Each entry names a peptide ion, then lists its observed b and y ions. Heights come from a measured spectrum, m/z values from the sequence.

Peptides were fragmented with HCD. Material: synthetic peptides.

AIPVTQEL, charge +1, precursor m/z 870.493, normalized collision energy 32
132.1019 4 y1
185.1284 6 b2
282.1812 18 b3
389.2031 10 y3
490.2508 21 y4
686.3719 100 y6

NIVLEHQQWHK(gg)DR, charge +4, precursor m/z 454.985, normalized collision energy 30
175.1190 13 y1
228.1343 9 b2
290.1459 11 y2
335.1750 5 y4++
416.8709 30 y8+++
428.2146 5 y5++
429.2194 17 b10+++
459.8851 21 y9+++
492.2439 8 y6++
497.5798 100 y10+++
530.6025 61 y11+++
532.2838 26 y3
556.2732 14 y7++
568.2972 4 y12+++
624.8027 56 y8++
669.3427 19 y4
689.3240 46 y9++
745.8660 29 y10++
855.4220 10 y5
983.4806 9 y6
1111.5392 6 y7

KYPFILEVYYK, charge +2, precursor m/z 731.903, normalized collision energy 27
147.1128 5 y1
292.1656 35 b2
310.1761 8 y2
473.2395 6 y3
572.3079 7 y4
586.3235 57 y9++
649.3708 2 b5
667.8552 22 y10++
701.3505 7 y5
814.4345 14 y6
891.4974 2 b7
927.5186 13 y7
990.5659 3 b8
1074.5870 9 y8
1153.6292 4 b9
1171.6398 100 y9
1316.6925 2 b10
1334.7031 11 y10

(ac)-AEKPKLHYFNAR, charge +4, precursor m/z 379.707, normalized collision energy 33
175.1190 85 y1
246.1561 42 y2
360.1990 77 y3
382.5453 8 y9+++
404.1985 54 y6++
423.7452 18 b7++
460.7405 20 y7++
505.2769 3 b8++
507.2674 100 y4
524.7880 21 y8++
573.3143 76 y9++
670.3307 96 y5
807.3896 59 y6
920.4737 40 y7
1048.5687 5 y8

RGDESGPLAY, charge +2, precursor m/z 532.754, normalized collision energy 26
182.0812 53 y1
253.1183 37 y2
301.6301 1 b6++
329.1568 1 b3
350.1565 69 b7++
406.6985 22 b8++
442.2170 20 b9++
458.1994 2 b4
463.2551 2 y4
545.2314 3 b5
602.2529 45 b6
699.3057 2 b7
812.3897 100 b8
883.4268 74 b9

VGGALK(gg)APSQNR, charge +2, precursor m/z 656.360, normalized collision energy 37
157.0972 6 b2
175.1190 7 y1
214.1186 17 b3
285.1557 15 b4
289.1619 3 y2
398.2398 4 b5
417.2205 2 y3
457.7438 3 y7++
504.2525 4 y4
514.2858 3 y8++
549.8044 2 y9++
601.3052 98 y5
640.3777 4 b6
672.3423 100 y6
711.4148 2 b7
914.4802 50 y7
1027.5643 16 y8
1098.6014 2 y9
1155.6229 3 y10
1212.6444 4 y11

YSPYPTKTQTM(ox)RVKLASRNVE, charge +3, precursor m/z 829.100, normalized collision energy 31
251.1026 15 b2
348.1554 9 b3
511.2187 6 b4
675.3420 2 y6
774.4197 4 y13++
788.4261 4 y7
824.9436 13 y14++
888.9911 6 y15++
939.5149 7 y16++
988.0413 100 y17++
1069.5730 9 y18++
1118.0994 22 y19++

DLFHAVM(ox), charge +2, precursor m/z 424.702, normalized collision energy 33
166.0532 100 y1
229.1183 15 b2
265.1216 10 y2
336.1588 13 y3
473.2177 15 y4
513.2456 28 b4
584.2827 41 b5
620.2861 33 y5
683.3511 5 b6

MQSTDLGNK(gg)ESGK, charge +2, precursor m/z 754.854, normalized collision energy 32
147.1128 4 y1
204.1343 9 y2
260.1064 67 b2
291.1663 21 y3
347.1384 14 b3
420.2089 8 y4
625.3046 5 y11++
662.3468 12 y5
776.3897 15 y6
833.4112 72 y7
946.4952 38 y8
1061.5222 34 y9
1162.5698 33 y10
1249.6019 100 y11

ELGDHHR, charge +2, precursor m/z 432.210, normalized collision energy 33
175.1190 84 y1
243.1339 7 b2
282.6355 8 y4++
311.1462 29 y5++
312.1779 65 y2
367.6883 34 y6++
449.2368 64 y3
564.2637 11 y4
621.2852 100 y5
689.3002 2 b6
734.3693 9 y6

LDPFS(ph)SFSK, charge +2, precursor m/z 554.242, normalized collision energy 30
147.1128 12 y1
229.1183 23 b2
234.1448 4 y2
381.2133 3 y3
440.1860 100 y7++
497.6995 5 y8++
635.2437 6 y5
782.3121 9 y6
879.3648 35 y7
994.3918 6 y8

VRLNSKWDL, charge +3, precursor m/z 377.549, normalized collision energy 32
132.1019 100 y1
247.1288 16 y2
256.1768 67 b2
349.7190 4 b6++
369.2609 13 b3
433.2082 9 y3
442.7587 29 b7++
483.3038 58 b4
500.2722 58 b8++
516.2853 7 y8++
561.3031 7 y4
570.3358 76 b5
648.3351 9 y5
698.4308 87 b6

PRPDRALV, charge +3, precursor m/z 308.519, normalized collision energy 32
118.0863 11 y1
127.5842 1 b2++
254.1611 15 b2
311.6746 100 b5++
347.1932 20 b6++
403.7352 3 b7++
413.7483 4 y7++
458.3085 3 y4
466.2408 9 b4
573.3355 5 y5
670.3882 5 y6
693.3791 2 b6

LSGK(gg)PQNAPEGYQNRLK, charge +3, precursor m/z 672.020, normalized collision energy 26
147.1128 1 y1
201.1234 7 b2
439.7458 3 y7++
455.7407 3 b8++
500.2827 25 b4
530.3409 1 y4
552.7935 16 y9++
588.3120 4 y10++
645.3335 4 y11++
658.3995 3 y5
709.3628 2 y12++
725.3940 1 b6
757.8892 100 y13++
821.4628 1 y6
839.4370 1 b7
878.4843 5 y7
878.9581 2 y14++
907.4688 11 y15++
910.4741 6 b8
950.9849 10 y16++
1007.5269 2 y8
1104.5796 17 y9
1175.6167 2 y10
1289.6597 1 y11